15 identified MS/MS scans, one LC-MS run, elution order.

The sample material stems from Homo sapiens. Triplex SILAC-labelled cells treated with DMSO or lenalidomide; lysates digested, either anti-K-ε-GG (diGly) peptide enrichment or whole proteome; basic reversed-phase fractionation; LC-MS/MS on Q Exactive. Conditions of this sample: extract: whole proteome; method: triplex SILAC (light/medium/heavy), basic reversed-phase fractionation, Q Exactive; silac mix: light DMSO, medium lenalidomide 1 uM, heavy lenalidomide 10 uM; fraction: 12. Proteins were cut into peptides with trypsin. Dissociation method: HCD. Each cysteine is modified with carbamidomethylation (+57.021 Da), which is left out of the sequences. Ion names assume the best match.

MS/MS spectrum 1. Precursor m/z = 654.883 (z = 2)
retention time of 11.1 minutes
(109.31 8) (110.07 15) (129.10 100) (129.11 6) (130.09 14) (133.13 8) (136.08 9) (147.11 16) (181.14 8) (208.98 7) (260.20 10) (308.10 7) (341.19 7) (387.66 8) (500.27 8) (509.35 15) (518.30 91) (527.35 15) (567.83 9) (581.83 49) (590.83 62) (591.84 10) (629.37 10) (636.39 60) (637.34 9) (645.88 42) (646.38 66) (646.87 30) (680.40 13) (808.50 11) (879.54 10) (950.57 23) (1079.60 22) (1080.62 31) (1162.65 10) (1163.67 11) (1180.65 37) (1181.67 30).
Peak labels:
| m/z | ion |
|---|---|
| 147.11 | y1 +K |
| 260.20 | y2 +L |
| 680.40 | y5 +KEY |
| 808.50 | y6 +K |
| 879.54 | y7 +A |
| 950.57 | y8 +A |
| 1079.60 | y9 +E |
| 1180.65 | y10 +T |
| 590.83 | y10++ |
| 629.37 | b6 |
| 1162.65 | b10 |
| 581.83 | b10++ |
| 129.10 | y1-H2O |
| 130.09 | y1-NH3 |
| 645.88 | precursor-H2O++ |
| 646.38 | precursor-NH3++ |
| 136.08 | immonium Y |
Possible sequences: {"KTEAAKKEYLK": "confident"}
Bonds covered: 8 of 10 | Precursor neutral mass: 1307.751 Da

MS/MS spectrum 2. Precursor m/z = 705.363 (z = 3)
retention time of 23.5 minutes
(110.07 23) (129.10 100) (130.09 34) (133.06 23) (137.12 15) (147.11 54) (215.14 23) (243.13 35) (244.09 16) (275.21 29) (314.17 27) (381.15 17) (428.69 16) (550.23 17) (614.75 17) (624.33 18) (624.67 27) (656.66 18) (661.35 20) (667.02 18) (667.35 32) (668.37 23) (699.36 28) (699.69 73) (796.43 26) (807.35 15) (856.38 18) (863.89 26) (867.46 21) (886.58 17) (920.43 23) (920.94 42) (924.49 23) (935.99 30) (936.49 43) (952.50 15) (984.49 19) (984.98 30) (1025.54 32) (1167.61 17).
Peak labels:
| m/z | ion |
|---|---|
| 147.11 | y1 +K |
| 275.21 | y2 +K |
| 886.58 | y7 |
| 867.46 | y14++ |
| 935.99 | y15++ +H |
| 624.33 | y15+++ |
| 244.09 | b2 +DQ |
| 381.15 | b3 +H |
| 856.38 | b7 |
| 428.69 | b7++ |
| 550.23 | b9++ +NE |
| 614.75 | b10++ +E |
| 807.35 | b13++ +QEK |
| 863.89 | b14++ +L |
| 920.43 | b15++ +L |
| 984.49 | b16++ +K |
| 129.10 | y1-H2O |
| 130.09 | y1-NH3 |
| 699.36 | precursor-H2O+++ |
| 699.69 | precursor-NH3+++ |
| 110.07 | immonium H |
| 624.67 | y15+++ isotope |
| 920.94 | b15++ isotope |
| 936.49 | y15++ isotope |
| 984.98 | b16++ isotope |
Possible sequences: {"DQHFRGDNEEQEKLLKK": "confident"}
Bonds covered: 9 of 16 | Precursor neutral mass: 2113.067 Da

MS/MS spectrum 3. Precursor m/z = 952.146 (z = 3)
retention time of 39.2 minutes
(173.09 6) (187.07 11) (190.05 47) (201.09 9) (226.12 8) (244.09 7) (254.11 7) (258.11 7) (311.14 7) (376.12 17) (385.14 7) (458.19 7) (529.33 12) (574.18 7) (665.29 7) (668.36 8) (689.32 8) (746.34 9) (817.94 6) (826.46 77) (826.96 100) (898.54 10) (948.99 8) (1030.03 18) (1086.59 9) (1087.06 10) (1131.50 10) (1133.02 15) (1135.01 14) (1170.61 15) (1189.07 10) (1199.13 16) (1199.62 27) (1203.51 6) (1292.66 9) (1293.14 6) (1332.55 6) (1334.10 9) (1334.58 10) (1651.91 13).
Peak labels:
| m/z | ion |
|---|---|
| 529.33 | y5 |
| 898.54 | y9 |
| 1651.91 | y16 |
| 826.46 | y16++ |
| 1030.03 | y19++ +YED |
| 1170.61 | y22++ +PAL |
| 1199.13 | y23++ +G |
| 201.09 | b2 +EA |
| 458.19 | b5 +AGE |
| 1203.51 | b12 |
| 817.94 | y16-NH3++ |
| 254.11 | b3-H2O |
| 311.14 | b4-H2O |
| 665.29 | b8-H2O |
| 173.09 | a2 |
| 226.12 | GPA internal |
| 244.09 | GEG internal |
| 258.11 | AGE internal |
| 689.32 | PALYED internal |
| 826.96 | y16++ isotope |
Possible sequences: {"EAAGEGPALYEDPPDQKTSPSGKPATLK": "fairly confident"}
Bonds covered: 7 of 27 | Precursor neutral mass: 2853.416 Da

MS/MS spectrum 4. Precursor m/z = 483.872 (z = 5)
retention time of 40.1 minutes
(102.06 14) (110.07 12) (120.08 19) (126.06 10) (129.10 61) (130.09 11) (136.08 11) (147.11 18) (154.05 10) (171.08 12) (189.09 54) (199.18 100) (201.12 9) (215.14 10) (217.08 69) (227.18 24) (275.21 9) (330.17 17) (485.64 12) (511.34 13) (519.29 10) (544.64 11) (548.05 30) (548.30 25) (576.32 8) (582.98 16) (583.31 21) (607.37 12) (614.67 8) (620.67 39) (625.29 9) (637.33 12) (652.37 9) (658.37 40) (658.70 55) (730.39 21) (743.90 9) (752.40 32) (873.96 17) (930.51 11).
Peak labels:
| m/z | ion |
|---|---|
| 147.11 | y1 +K |
| 275.21 | y2 +K |
| 511.34 | y4 +HV |
| 752.40 | y13++ |
| 544.64 | y14+++ +K |
| 873.96 | y15++ +D |
| 582.98 | y15+++ |
| 930.51 | y16++ +L |
| 620.67 | y16+++ |
| 658.37 | y17+++ +I |
| 730.39 | y19+++ +SE |
| 227.18 | b2 +LI |
| 129.10 | y1-H2O |
| 130.09 | y1-NH3 |
| 743.90 | y13-NH3++ |
| 199.18 | a2 |
| 189.09 | SE-CO internal |
| 201.12 | IS internal |
| 217.08 | SE internal |
| 330.17 | ISE internal |
| 102.06 | immonium E |
| 110.07 | immonium H |
| 583.31 | y15+++ isotope |
| 658.70 | y17+++ isotope |
Possible sequences: {"LISEILDKPHEASKLDDHVKK": "fairly confident"}
Bonds covered: 9 of 20 | Precursor neutral mass: 2414.324 Da

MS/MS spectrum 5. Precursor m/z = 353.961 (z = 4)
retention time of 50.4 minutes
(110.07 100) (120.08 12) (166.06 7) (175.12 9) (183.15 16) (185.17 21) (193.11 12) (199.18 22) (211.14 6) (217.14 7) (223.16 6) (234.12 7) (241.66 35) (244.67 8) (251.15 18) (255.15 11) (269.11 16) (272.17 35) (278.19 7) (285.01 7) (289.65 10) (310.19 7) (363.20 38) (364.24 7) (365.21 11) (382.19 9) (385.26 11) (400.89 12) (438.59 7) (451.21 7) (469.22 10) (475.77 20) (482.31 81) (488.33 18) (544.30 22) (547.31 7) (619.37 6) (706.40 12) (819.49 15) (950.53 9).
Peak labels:
| m/z | ion |
|---|---|
| 175.12 | y1 +R |
| 272.17 | y2 +P |
| 385.26 | y3 +L |
| 482.31 | y4 +P |
| 241.66 | y4++ |
| 619.37 | y5 +H |
| 310.19 | y5++ |
| 706.40 | y6 +S |
| 819.49 | y7 +L |
| 950.53 | y8 +M |
| 475.77 | y8++ |
| 544.30 | y9++ +H |
| 363.20 | y9+++ |
| 400.89 | y10+++ +L |
| 438.59 | y11+++ +L |
| 255.15 | y2-NH3 |
| 185.17 | a2 |
| 183.15 | PL-CO internal |
| 211.14 | PL internal |
| 223.16 | LH-CO internal |
| 251.15 | LH internal |
| 269.11 | HM internal |
| 364.24 | LLH internal |
| 382.19 | LHM internal |
| 469.22 | HMLS internal |
| 110.07 | immonium H |
Possible sequences: {"VLLHMLSHPLPR": "confident"}
Bonds covered: 11 of 11 | Precursor neutral mass: 1411.815 Da

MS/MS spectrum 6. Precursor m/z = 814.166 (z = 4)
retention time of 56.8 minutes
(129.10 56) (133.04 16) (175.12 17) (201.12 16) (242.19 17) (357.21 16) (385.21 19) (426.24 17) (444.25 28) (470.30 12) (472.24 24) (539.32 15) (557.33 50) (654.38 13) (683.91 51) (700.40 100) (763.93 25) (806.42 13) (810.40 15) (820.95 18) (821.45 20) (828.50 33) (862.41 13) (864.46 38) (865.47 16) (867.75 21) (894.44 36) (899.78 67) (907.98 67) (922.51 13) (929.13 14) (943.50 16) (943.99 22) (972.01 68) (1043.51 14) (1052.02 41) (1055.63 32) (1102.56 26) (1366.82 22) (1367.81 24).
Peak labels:
| m/z | ion |
|---|---|
| 175.12 | y1 +R |
| 700.40 | y6 |
| 828.50 | y7 +K |
| 1055.63 | y9 +NI |
| 1366.82 | y12 +PTL |
| 683.91 | y12++ |
| 763.93 | y13++ +C |
| 820.95 | y14++ +N |
| 864.46 | y15++ +S |
| 907.98 | y16++ +S |
| 943.50 | y17++ +A |
| 972.01 | y18++ +G |
| 1052.02 | y19++ +C |
| 1102.56 | y20++ +T |
| 899.78 | y25+++ |
| 242.19 | b2 +IK |
| 357.21 | b3 +D |
| 470.30 | b4 +I |
| 557.33 | b5 +S |
| 654.38 | b6 +P |
| 1043.51 | y19-NH3++ |
| 539.32 | b5-H2O |
| 201.12 | IS internal |
| 426.24 | PTLN internal |
| 444.25 | KDIS internal |
| 133.04 | immonium C(cam) |
| 821.45 | y14++ isotope |
| 1367.81 | y12 isotope |
Possible sequences: {"IKDISPPGNQTCGASSNCPTLNIKPVSLER": "confident"}
Bonds covered: 18 of 29 | Precursor neutral mass: 3252.635 Da

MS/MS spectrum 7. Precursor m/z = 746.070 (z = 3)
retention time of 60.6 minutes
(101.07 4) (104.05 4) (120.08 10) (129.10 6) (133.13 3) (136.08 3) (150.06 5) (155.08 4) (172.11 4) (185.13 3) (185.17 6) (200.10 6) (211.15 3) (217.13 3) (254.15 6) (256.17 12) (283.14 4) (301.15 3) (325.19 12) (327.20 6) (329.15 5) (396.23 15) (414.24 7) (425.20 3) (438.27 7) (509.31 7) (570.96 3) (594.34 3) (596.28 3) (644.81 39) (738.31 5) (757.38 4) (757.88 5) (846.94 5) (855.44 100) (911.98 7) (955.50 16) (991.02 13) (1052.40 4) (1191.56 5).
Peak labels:
| m/z | ion |
|---|---|
| 172.11 | y3++ +APR |
| 594.34 | y6 +PGP |
| 757.38 | y16++ |
| 855.44 | y18++ +PV |
| 911.98 | y19++ +I |
| 955.50 | y20++ +S |
| 991.02 | y21++ +A |
| 256.17 | b3 +AAI |
| 327.20 | b4 +A |
| 414.24 | b5 +S |
| 846.94 | y18-NH3++ |
| 396.23 | b5-H2O |
| 509.31 | b6-H2O |
| 155.08 | PG internal |
| 185.13 | AI internal |
| 200.10 | AGA internal |
| 211.15 | IP internal |
| 254.15 | PVG internal |
| 329.15 | EAGA internal |
| 120.08 | immonium F |
| 757.88 | y16++ isotope |
Possible sequences: {"AAIASIPVGSFEAGASGRPGPAPR": "fairly confident"}
Bonds covered: 7 of 23 | Precursor neutral mass: 2235.188 Da

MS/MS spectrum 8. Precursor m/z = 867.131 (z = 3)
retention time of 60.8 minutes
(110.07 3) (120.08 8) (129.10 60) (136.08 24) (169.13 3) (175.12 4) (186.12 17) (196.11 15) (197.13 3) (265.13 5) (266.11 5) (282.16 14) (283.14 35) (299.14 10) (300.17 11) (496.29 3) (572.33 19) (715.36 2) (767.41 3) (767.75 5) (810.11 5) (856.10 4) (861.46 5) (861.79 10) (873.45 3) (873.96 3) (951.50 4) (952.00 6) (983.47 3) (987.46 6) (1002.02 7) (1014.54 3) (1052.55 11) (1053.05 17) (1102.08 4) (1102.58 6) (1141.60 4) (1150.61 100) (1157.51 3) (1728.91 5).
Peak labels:
| m/z | ion |
|---|---|
| 175.12 | y1 +R |
| 572.33 | y4 +HLF |
| 873.45 | y14++ |
| 951.50 | y16++ +GV |
| 1002.02 | y17++ +T |
| 1052.55 | y18++ +T |
| 1102.08 | y19++ +V |
| 1150.61 | y20++ +P |
| 767.41 | y20+++ |
| 810.11 | y21+++ +K |
| 300.17 | b3 +NGK |
| 496.29 | b5 +PV |
| 1014.54 | b19++ |
| 1141.60 | y20-H2O++ |
| 282.16 | b3-H2O |
| 283.14 | b3-NH3 |
| 861.46 | precursor-NH3+++ |
| 169.13 | PV-CO internal |
| 186.12 | GK internal |
| 197.13 | PV internal |
| 110.07 | immonium H |
| 120.08 | immonium F |
| 767.75 | y20+++ isotope |
| 861.79 | precursor-NH3+++ isotope |
| 873.96 | y14++ isotope |
| 952.00 | y16++ isotope |
| 1053.05 | y18++ isotope |
| 1102.58 | y19++ isotope |
Possible sequences: {"NGKPVTTGVSETVFLPREDHLFR": "fairly confident"}
Bonds covered: 9 of 22 | Precursor neutral mass: 2598.371 Da

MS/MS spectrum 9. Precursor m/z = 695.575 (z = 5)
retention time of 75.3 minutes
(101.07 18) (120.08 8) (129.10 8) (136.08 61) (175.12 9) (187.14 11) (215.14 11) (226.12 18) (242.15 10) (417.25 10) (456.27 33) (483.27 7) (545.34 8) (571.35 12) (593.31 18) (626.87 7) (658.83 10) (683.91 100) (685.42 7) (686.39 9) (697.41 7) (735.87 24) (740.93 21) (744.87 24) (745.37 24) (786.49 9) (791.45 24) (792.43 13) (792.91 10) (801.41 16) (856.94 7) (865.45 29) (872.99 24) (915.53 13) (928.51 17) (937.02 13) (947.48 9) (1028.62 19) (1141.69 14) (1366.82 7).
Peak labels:
| m/z | ion |
|---|---|
| 175.12 | y1 +R |
| 417.25 | y3 +IE |
| 545.34 | y4 +K |
| 786.49 | y6 +QL |
| 915.53 | y7 +E |
| 1028.62 | y8 +L |
| 1141.69 | y9 +L |
| 571.35 | y9++ |
| 1366.82 | y11 +PQ |
| 683.91 | y11++ |
| 456.27 | y11+++ |
| 740.93 | y12++ +N |
| 791.45 | y13++ +T |
| 872.99 | y14++ +Y |
| 937.02 | y15++ +Q |
| 129.10 | b2++ +KK |
| 686.39 | b6 |
| 928.51 | b8 +IE |
| 593.31 | b10++ +QE |
| 658.83 | b11++ +M |
| 744.87 | b13++ +AT |
| 801.41 | b14++ +L |
| 865.45 | b15++ +Q |
| 626.87 | y10-NH3++ |
| 735.87 | b13-H2O++ |
| 792.91 | b14-NH3++ |
| 856.94 | b15-NH3++ |
| 187.14 | TL-CO internal |
| 215.14 | TL internal |
| 226.12 | PQ internal |
| 242.15 | LQ internal |
| 101.07 | immonium Q |
| 136.08 | immonium Y |
| 745.37 | b13++ isotope |
Possible sequences: {"KKTQAEIEQEMATLQYTNPQLLEQLKIER": "confident"}
Bonds covered: 18 of 28 | Precursor neutral mass: 3472.839 Da

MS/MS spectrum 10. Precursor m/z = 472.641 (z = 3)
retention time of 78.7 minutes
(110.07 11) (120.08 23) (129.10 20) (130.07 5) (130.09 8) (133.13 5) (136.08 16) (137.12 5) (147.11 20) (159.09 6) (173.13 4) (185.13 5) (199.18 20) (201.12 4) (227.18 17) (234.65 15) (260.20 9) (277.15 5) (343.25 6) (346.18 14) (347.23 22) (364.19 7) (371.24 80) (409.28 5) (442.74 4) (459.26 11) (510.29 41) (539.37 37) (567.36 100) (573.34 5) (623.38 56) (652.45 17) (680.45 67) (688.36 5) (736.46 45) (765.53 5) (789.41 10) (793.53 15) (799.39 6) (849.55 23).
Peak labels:
| m/z | ion |
|---|---|
| 147.11 | y1 +K |
| 260.20 | y2 +I |
| 347.23 | y3 +S |
| 510.29 | y4 +Y |
| 623.38 | y5 +L |
| 736.46 | y6 +L |
| 849.55 | y7 +L |
| 371.24 | b3 +RTL |
| 234.65 | b4++ +P |
| 567.36 | b5 +V |
| 680.45 | b6 +L |
| 793.53 | b7 +L |
| 129.10 | y1-H2O |
| 130.09 | y1-NH3 |
| 343.25 | a3 |
| 539.37 | a5 |
| 652.45 | a6 |
| 765.53 | a7 |
| 173.13 | SI-CO internal |
| 199.18 | LL-CO internal |
| 201.12 | SI internal |
| 227.18 | LL internal |
| 277.15 | LY internal |
| 346.18 | LYS-H2O internal |
| 364.19 | LYS internal |
| 136.08 | immonium Y |
Possible sequences: {"RTLPVLLLYSIK": "confident"}
Bonds covered: 9 of 11 | Precursor neutral mass: 1414.901 Da

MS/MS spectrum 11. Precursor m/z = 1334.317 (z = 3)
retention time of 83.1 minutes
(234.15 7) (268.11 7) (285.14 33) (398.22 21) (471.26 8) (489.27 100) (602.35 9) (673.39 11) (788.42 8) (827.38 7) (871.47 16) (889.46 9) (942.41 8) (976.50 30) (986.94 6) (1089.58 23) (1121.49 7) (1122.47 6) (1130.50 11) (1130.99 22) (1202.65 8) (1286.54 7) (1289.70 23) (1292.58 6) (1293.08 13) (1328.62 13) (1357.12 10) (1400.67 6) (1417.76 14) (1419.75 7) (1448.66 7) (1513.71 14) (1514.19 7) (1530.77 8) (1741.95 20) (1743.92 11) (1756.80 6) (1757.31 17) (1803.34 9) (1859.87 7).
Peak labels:
| m/z | ion |
|---|---|
| 234.15 | y2 +SK |
| 489.27 | y5 +PSA |
| 602.35 | y6 +L |
| 673.39 | y7 +A |
| 788.42 | y8 +D |
| 889.46 | y9 +T |
| 976.50 | y10 +S |
| 1089.58 | y11 +L |
| 1289.70 | y13 +SL |
| 1417.76 | y14 +Q |
| 1741.95 | y17 +PNL |
| 871.47 | y17++ |
| 285.14 | b2 +FH |
| 398.22 | b3 +I |
| 827.38 | b6 +NWE |
| 942.41 | b7 +D |
| 1286.54 | b10 +NTE |
| 1130.50 | b19++ |
| 1292.58 | b22++ +PNL |
| 471.26 | y5-H2O |
| 1121.49 | b19-H2O++ |
| 1328.62 | precursor-NH3+++ |
| 1293.08 | b22++ isotope |
Possible sequences: {"FHINWEDNTEKLEDAESSNPNLQSLLSTDALPSASK": "fairly confident"}
Bonds covered: 16 of 35 | Precursor neutral mass: 3999.929 Da

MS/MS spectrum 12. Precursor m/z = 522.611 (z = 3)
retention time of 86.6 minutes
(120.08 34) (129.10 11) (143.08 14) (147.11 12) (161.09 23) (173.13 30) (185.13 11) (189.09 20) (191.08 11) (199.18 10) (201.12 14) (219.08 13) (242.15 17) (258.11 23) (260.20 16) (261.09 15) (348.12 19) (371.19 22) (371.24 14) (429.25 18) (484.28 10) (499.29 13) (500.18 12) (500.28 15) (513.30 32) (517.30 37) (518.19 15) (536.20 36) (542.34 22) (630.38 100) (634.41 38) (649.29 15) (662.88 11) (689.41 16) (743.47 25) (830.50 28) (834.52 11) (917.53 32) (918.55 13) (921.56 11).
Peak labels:
| m/z | ion |
|---|---|
| 147.11 | y1 +K |
| 260.20 | y2 +L |
| 517.30 | y4 +QE |
| 630.38 | y5 +L |
| 743.47 | y6 +I |
| 830.50 | y7 +S |
| 917.53 | y8 +S |
| 189.09 | b2 +TS |
| 536.20 | b5 +SME |
| 649.29 | b6 +I |
| 129.10 | y1-H2O |
| 499.29 | y4-H2O |
| 500.28 | y4-NH3 |
| 258.11 | b3-H2O |
| 518.19 | b5-H2O |
| 161.09 | a2 |
| 173.13 | IS-CO internal |
| 191.08 | SM-CO internal |
| 201.12 | IS internal |
| 219.08 | SM internal |
| 242.15 | LQ internal |
| 261.09 | ME internal |
| 348.12 | SME internal |
| 484.28 | ILQE internal |
Possible sequences: {"TSSMEISSILQELK": "confident"}
Bonds covered: 9 of 13 | Precursor neutral mass: 1564.811 Da

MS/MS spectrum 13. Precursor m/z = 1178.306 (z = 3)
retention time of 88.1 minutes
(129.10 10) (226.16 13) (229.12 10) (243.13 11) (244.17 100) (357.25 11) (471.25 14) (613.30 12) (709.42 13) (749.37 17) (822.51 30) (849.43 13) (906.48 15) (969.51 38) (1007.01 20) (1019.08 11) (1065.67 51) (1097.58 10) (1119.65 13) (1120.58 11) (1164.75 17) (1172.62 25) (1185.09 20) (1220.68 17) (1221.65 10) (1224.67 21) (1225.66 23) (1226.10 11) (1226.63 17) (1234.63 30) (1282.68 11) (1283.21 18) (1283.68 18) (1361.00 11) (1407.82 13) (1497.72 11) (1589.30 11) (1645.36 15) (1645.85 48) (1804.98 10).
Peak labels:
| m/z | ion |
|---|---|
| 244.17 | y2 +PK |
| 357.25 | y3 +L |
| 1065.67 | y10 |
| 1164.75 | y11 +V |
| 1407.82 | y13 +NE |
| 1282.68 | y24++ |
| 613.30 | b6 |
| 969.51 | b9 +KLD |
| 1497.72 | b14 |
| 749.37 | b14++ |
| 849.43 | b16++ +LS |
| 1007.01 | b19++ +LSD |
| 1120.58 | b21++ +LN |
| 1185.09 | b22++ +E |
| 1234.63 | b23++ +V |
| 1645.36 | b31++ |
| 129.10 | y1-H2O |
| 226.16 | y2-H2O |
| 1226.10 | b23-NH3++ |
| 1172.62 | precursor-NH3+++ |
| 229.12 | LD internal |
| 243.13 | EL internal |
| 471.25 | ELDL internal |
| 1645.85 | b31++ isotope |
Possible sequences: {"GGNLRDKLDGNELDLSLSDLNEVPVKELAALPK": "fairly confident"}
Bonds covered: 11 of 32 | Precursor neutral mass: 3531.896 Da

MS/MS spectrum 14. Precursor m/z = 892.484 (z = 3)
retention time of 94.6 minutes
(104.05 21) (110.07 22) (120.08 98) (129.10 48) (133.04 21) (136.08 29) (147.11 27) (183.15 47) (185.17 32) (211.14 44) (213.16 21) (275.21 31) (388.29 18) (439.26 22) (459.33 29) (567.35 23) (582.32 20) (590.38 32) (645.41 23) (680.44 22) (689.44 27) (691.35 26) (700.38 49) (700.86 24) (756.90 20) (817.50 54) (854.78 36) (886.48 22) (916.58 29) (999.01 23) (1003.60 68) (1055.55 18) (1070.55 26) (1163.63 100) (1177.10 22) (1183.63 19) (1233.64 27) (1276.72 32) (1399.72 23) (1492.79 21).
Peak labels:
| m/z | ion |
|---|---|
| 147.11 | y1 +K |
| 275.21 | y2 +K |
| 388.29 | y3 +L |
| 459.33 | y4 +A |
| 590.38 | y5 +M |
| 689.44 | y6 +V |
| 817.50 | y7 +Q |
| 916.58 | y8 +V |
| 1003.60 | y9 +S |
| 1163.63 | y10 +C |
| 582.32 | y10++ |
| 1276.72 | y11 +L |
| 1492.79 | y13 +SE |
| 854.78 | y22+++ |
| 211.14 | b2 +LP |
| 439.26 | b4 +LD |
| 567.35 | b5 +K |
| 680.44 | b6 +I |
| 1070.55 | b9 +TEC |
| 1183.63 | b10 +L |
| 1399.72 | b12 +SE |
| 756.90 | b13++ +L |
| 129.10 | y1-H2O |
| 691.35 | b12-H2O++ |
| 183.15 | a2 |
| 886.48 | precursor-H2O+++ |
| 104.05 | immonium M |
| 133.04 | immonium C(cam) |
Possible sequences: {"LPLDKITECLSELCSVQVMALKK": "confident"}
Bonds covered: 18 of 22 | Precursor neutral mass: 2674.430 Da

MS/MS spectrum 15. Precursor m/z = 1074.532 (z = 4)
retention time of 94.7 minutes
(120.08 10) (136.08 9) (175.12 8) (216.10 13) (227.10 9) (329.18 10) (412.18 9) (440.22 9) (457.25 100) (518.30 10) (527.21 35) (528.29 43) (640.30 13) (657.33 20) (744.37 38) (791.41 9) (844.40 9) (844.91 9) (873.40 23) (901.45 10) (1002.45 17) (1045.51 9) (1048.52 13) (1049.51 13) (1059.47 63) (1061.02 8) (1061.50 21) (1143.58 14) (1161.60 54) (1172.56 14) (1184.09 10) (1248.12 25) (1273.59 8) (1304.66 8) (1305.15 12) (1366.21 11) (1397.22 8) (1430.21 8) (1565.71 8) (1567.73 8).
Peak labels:
| m/z | ion |
|---|---|
| 175.12 | y1 +R |
| 457.25 | y4 +PGQ |
| 528.29 | y5 +A |
| 657.33 | y6 +E |
| 744.37 | y7 +S |
| 873.40 | y8 +E |
| 1002.45 | y9 +E |
| 1059.47 | y10 +G |
| 1172.56 | y11 +L |
| 1273.59 | y12 +T |
| 1565.71 | y14 +EY |
| 1061.02 | y19++ |
| 1184.09 | y21++ +FV |
| 1248.12 | y23++ +GA |
| 1304.66 | y24++ +I |
| 1567.73 | y29++ |
| 1045.51 | y29+++ |
| 901.45 | b8 |
| 1048.52 | b9 +F |
| 1161.60 | b10 +L |
| 844.40 | b15++ |
| 1430.21 | b26++ |
| 640.30 | y6-NH3 |
| 440.22 | b5-H2O |
| 1143.58 | b10-H2O |
| 227.10 | PE internal |
| 329.18 | AGLS internal |
| 412.18 | PEGQ internal |
| 518.30 | KEFL internal |
| 527.21 | PEGQD internal |
| 120.08 | immonium F |
| 136.08 | immonium Y |
Possible sequences: {"EAGLSWKEFLPEGQDIGAFVAEQKVEYTLGEESEAPGQR": "confident"}
Bonds covered: 19 of 38 | Precursor neutral mass: 4294.099 Da